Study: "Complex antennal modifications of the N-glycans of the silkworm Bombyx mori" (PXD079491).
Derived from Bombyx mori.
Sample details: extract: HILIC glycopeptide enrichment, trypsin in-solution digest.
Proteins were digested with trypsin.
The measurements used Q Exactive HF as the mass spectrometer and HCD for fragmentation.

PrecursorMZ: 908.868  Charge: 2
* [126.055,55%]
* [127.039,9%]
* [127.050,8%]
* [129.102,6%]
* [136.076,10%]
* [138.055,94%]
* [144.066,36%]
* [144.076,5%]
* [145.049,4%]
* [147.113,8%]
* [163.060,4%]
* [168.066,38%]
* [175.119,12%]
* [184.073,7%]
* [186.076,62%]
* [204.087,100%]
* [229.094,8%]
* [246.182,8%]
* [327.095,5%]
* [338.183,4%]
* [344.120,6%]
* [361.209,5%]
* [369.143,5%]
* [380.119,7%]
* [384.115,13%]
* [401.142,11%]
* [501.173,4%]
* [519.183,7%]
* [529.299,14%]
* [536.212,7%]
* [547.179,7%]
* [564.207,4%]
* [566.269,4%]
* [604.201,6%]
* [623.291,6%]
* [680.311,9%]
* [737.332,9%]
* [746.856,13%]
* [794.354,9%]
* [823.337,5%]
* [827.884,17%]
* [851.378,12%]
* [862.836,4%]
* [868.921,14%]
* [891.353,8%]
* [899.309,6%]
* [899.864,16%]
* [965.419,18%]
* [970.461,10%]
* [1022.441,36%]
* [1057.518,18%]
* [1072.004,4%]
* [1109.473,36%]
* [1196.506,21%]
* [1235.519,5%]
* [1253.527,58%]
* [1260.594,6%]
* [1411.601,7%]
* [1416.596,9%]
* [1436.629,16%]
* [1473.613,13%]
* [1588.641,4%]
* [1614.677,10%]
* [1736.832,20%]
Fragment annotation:
136.076 → immonium Y
144.076 → a1
175.119 → y1
229.094 → b2
327.095 → b3-NH3
338.183 → y2
344.120 → b3
384.115 → b4-NH3
401.142 → b4
536.212 → a5
547.179 → b5-NH3
564.207 → b5
566.269 → y5
604.201 → b6-NH3
623.291 → y6
680.311 → y7
737.332 → y8
794.354 → y9
823.337 → y20++
851.378 → y10
899.864 → p-H2O++
965.419 → y12
1022.441 → y13
1109.473 → y14
1196.506 → y15
1235.519 → y16-H2O
1253.527 → y16
1416.596 → y17
1473.613 → y18
1588.641 → y19
Best match: (cam)-NGDGYGSSGGGGGGGGGGNYR
Estimated confidence: 0.30